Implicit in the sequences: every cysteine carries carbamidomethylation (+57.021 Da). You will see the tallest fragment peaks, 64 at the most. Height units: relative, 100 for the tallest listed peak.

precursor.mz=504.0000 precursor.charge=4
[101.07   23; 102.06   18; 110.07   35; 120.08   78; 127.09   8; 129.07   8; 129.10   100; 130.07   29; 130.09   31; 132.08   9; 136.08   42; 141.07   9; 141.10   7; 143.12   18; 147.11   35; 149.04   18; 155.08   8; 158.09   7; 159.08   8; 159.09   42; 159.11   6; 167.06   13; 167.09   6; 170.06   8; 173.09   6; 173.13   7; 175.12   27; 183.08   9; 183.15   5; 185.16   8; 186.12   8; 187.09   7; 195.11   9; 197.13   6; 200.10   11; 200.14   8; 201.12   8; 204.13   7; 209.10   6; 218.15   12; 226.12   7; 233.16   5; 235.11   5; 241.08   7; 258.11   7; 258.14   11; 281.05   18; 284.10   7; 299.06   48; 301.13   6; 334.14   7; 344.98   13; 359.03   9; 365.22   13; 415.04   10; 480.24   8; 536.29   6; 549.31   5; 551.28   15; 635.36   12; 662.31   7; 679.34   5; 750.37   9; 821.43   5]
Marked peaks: 147.11 (y1), 218.15 (y2), 365.22 (y3), 480.24 (y4), 551.28 (y5), 679.34 (y6), 750.37 (y7), 186.12 (b2), 536.29 (b6), 635.36 (b7), 821.43 (b8), 129.10 (y1-H2O), 130.09 (y1-NH3), 200.14 (y2-H2O), 201.12 (y2-NH3), 662.31 (y6-NH3), 120.08 (b3-H2O^2), 334.14 (internal-ADF), 101.07 (imm(Q)), 102.06 (imm(E)), 110.07 (imm(H)), 159.09 (imm(W))
Best candidate: GKAHAAVWNAQEAQADFAK, probable, 90%
Elemental formula: C89H133N27O27
Share of listed intensity explained: 51%
From protein: AH receptor-interacting protein (AIP, O00170)
Position in protein: 272-290
Organism: Homo sapiens
Order taken from the database: G1-K2, A3-A6, N9-E12

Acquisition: Biological source: Homo sapiens. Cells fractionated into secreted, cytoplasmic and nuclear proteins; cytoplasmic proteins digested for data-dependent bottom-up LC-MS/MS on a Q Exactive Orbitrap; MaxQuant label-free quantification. Recorded for this sample: strain: HUVEC (primary human umbilical vein endothelial cells); material: endothelial cells; extract: cytoplasmic protein fraction; treatment: untreated control; method: Q Exactive, data-dependent acquisition, label-free. Digestion: trypsin. Fragmentation: HCD.